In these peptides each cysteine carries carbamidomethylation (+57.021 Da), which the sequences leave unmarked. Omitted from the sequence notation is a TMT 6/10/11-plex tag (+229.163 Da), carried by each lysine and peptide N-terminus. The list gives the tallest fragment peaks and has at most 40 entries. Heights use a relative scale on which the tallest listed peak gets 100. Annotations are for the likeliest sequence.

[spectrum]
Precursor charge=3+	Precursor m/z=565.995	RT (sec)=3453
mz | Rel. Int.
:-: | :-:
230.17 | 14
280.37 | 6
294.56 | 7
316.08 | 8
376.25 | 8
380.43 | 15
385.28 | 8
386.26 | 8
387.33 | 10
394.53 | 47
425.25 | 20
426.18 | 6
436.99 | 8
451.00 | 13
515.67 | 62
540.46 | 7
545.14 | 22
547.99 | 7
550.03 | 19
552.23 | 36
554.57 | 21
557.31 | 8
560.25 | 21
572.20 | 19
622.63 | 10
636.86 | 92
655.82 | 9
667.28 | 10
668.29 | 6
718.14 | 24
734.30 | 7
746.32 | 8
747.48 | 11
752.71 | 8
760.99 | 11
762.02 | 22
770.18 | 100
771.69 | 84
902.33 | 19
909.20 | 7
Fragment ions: b1++ (294.56), b3++ (394.53), y3 (425.25), y3 13C (426.18), b4++ (451.00), b5++ (515.67), prec-H2O+++ (560.25), b6++ (572.20), b7++ (636.86), y5 (667.28), b8++ (718.14), b9-H2O++ (752.71)
Top hit: KAEIELEYSR
Reliability: 99%
Molecular formula: C70[13C]8H128N16[15N]2O23; Calculated monoisotopic mass: 1694.9609 Da; Intensity explained: 40%; Backbone bonds with an ion: 7 of 9; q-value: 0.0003

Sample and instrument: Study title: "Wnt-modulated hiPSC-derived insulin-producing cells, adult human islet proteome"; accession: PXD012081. The sample derives from Homo sapiens. Digestion was done with trypsin. Instrument and fragmentation method: Orbitrap Fusion, CID. Fragment masses are of low resolution, good to about 0.5 m/z.